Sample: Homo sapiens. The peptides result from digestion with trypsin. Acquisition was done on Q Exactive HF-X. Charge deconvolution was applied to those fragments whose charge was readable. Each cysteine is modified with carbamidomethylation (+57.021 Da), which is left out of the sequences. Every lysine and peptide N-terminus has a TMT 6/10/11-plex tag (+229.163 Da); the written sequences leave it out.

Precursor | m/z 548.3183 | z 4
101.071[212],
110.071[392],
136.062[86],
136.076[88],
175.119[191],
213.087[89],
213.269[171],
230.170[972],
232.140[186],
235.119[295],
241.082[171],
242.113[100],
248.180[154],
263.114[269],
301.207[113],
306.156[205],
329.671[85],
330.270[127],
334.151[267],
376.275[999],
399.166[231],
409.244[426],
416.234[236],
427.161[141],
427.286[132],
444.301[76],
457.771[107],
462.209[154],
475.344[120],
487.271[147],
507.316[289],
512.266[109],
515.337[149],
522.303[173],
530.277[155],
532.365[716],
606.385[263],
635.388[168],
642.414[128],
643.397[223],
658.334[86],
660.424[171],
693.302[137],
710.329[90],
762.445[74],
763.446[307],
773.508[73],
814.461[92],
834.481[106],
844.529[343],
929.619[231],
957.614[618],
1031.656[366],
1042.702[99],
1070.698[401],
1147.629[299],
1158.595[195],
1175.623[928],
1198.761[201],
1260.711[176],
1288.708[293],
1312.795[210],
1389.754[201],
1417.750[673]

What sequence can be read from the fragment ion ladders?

From precursor m/z 548.3183 and charge 4+, the neutral mass comes to 2189.244 Da.

y ladder from the C-terminus, baseline water + proton = 19.018:
y1 376.275: +357.257 = K(+229.16)
y2 475.344: +99.069 = V
y3 532.365: +57.021 = G
y4 660.424: +128.059 = Q
y5 773.508: +113.084 = L/I
Delta mass, final y ion to intact peptide (MH+): 1416.74 = a gap of unknown composition

b series, reading in from the N-terminus, initial value a proton (1.007):
b1 301.207: +300.200 = A with the terminal +229.16
b2 416.234: +115.027 = D
b3 530.277: +114.043 = N
b4 658.334: +128.057 = Q
b6 1175.623: +517.289 = a gap that fits C(+57.02) + K(+229.16) (order open)
b7 1288.708: +113.085 = L/I
b8 1417.750: +129.042 = E

Partial sequence: ADNQ<gap 517.289>LELQGVK. Leu and Ile weigh the same, so both are written L.

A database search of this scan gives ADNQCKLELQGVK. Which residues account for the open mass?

C[Carbamidomethyl]K[TMT6plex] accounts for the 517.289 gap (calc. 517.289).
The peptide's calculated mass is 2189.245 Da.

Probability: 0.99
Peak identities: y(1) at 376.275 | y(2) at 475.344 | y(3) at 532.365 | y(4) at 660.424 | y(5) at 773.508 | b(1) at 301.207 | b(2) at 416.234 | b(3) at 530.277 | b(4) at 658.334 | b(6) at 1175.623 | b(7) at 1288.708 | b(8) at 1417.750 | y(3)-NH3 at 515.337 | y(4)-H2O at 642.414 | y(4)-NH3 at 643.397 | b(3)-H2O at 512.266 | b(6)-NH3 at 1158.595 | a(6) at 1147.629 | a(7) at 1260.711 | a(8) at 1389.754 | imm Q at 101.071 | intact tag at 230.170